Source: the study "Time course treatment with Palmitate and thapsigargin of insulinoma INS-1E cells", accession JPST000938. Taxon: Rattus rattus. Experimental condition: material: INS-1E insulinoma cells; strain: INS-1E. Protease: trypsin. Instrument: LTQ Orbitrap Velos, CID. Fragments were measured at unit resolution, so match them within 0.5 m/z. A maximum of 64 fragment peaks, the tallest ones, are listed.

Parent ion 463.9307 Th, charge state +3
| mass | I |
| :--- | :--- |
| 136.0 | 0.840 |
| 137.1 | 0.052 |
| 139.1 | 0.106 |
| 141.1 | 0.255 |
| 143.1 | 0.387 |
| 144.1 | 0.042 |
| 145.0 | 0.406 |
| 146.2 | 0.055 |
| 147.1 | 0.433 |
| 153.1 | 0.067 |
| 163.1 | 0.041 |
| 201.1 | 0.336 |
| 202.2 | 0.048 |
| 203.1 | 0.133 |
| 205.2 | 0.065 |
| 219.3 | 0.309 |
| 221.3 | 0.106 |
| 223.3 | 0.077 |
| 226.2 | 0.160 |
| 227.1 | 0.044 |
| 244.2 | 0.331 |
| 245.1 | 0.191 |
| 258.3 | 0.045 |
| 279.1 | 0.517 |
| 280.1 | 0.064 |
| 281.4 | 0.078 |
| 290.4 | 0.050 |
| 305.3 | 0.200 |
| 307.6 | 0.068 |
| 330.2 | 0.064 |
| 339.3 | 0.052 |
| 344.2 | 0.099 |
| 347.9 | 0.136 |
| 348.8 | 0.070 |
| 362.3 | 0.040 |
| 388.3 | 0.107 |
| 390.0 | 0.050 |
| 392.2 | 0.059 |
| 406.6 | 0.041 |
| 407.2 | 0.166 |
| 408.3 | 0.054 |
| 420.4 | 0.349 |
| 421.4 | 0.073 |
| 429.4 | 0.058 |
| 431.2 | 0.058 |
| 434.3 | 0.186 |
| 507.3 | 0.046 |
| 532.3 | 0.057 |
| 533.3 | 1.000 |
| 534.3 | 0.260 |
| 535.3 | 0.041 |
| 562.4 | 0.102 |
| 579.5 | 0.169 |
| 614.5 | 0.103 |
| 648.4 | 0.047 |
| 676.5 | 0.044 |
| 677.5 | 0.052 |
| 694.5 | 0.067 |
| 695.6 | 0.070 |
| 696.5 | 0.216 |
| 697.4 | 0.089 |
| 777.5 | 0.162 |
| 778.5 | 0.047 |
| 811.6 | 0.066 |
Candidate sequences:
1. (ac)-ARYVYFPK(itraq8)	probable
Precursor error: -4.1 ppm; Share of listed intensity explained: 13%; Cleavages seen: 2 of 7; Protein: RCG61468 (rCG_61468, A6HAS4)
Ions assigned: 226.2 (y1^2), 532.3 (b4), 434.3 (y1-NH3), 136.0 (imm(Y))